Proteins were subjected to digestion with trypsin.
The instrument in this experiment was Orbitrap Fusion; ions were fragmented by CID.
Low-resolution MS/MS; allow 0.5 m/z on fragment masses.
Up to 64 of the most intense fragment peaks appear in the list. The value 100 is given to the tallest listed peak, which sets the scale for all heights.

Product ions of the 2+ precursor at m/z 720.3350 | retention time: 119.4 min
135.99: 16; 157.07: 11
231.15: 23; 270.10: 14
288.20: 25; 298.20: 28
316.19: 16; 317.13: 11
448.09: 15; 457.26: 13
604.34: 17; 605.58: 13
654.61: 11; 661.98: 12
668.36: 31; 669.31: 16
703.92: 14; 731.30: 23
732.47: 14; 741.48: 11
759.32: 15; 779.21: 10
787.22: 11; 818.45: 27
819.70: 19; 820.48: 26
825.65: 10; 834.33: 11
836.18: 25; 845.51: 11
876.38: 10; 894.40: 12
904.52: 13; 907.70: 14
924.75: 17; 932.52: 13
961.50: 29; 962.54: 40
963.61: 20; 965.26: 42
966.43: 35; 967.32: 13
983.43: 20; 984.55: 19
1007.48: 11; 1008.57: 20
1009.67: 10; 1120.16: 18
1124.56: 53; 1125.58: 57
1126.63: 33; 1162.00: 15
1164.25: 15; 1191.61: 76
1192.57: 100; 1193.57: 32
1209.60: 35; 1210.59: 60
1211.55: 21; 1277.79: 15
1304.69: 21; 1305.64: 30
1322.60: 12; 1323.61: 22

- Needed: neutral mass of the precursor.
  1438.655 Da, calculated as (m/z − 1.00728) × 2.

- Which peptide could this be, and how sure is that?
  1. EWYGYHFPELV | very high, 99%

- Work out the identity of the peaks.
    135.99 immonium Y
  231.15 y(2)
  288.20 a(2)
  298.20 b(2)-H2O
  316.19 b(2)
  457.26 y(4)
  604.34 y(5)
  661.98 b(10)(2+)
  741.48 y(6)
  904.52 y(7)
  961.50 y(8)
  983.43 b(7)
  1124.56 y(9)
  1209.60 b(9)
  1304.69 b(10)-H2O
  1322.60 b(10)

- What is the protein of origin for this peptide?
  Nucleolar protein 56 (NOP56, O00567), residues 191 to 201.